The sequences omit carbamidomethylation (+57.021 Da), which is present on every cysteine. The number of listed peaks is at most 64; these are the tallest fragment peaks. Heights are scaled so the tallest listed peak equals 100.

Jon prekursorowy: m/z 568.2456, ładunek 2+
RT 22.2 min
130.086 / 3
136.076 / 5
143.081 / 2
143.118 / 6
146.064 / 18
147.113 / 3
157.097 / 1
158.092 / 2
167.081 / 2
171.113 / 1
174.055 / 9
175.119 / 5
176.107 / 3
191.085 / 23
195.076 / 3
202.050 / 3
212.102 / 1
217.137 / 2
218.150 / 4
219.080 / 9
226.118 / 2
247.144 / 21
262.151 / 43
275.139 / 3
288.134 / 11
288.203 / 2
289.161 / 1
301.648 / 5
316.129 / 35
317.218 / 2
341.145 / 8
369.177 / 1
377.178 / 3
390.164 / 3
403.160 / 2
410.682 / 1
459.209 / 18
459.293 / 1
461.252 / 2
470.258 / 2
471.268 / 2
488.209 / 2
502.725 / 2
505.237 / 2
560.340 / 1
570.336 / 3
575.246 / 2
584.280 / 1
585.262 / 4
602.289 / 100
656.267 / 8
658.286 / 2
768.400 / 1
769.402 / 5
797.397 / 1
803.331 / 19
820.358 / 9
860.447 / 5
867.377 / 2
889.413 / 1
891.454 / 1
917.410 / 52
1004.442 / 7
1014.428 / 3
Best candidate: MSPW[Dioxidation]PQDSR
Confidence in the match: 90%
Elemental formula: C47H70N14O17S; Theoretical neutral mass: 1134.4764 Da; Explained intensity: 73%; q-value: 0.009; Source protein: Disks large-associated protein 2 (Dlgap2, Q8BJ42); Protein positions: 653-661; Neutral mass: 1134.477 Da; Residues whose order the peaks leave open: none
Peak annotations: [(158.092, "y1-NH3"), (175.119, "y1"), (191.085, "a2"), (219.080, "b2"), (226.118, "internal-PQ"), (262.151, "y2"), (288.134, "a3"), (301.648, "y5²⁺"), (316.129, "b3"), (341.145, "internal-PQD"), (377.178, "y3"), (403.160, "internal-SPW[Dioxidation]"), (410.682, "y6²⁺"), (459.209, "y7²⁺"), (488.209, "y4-NH3"), (502.725, "y8²⁺"), (505.237, "y4"), (584.280, "y5-H2O"), (585.262, "y5-NH3"), (602.289, "y5"), (656.267, "internal-PW[Dioxidation]PQD"), (803.331, "y6-NH3"), (820.358, "y6"), (917.410, "y7"), (1004.442, "y8")]

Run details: Sample: Mus musculus. Recorded for this sample: genotype: PSD95-GFP knock-in, Cre in CaMKII excitatory neurons; neuron type: excitatory; extract: GFP nanobody pull-down of PSD95 complexes. Protease used: trypsin. Mass spectrometer: LTQ. Fragmentation method: HCD.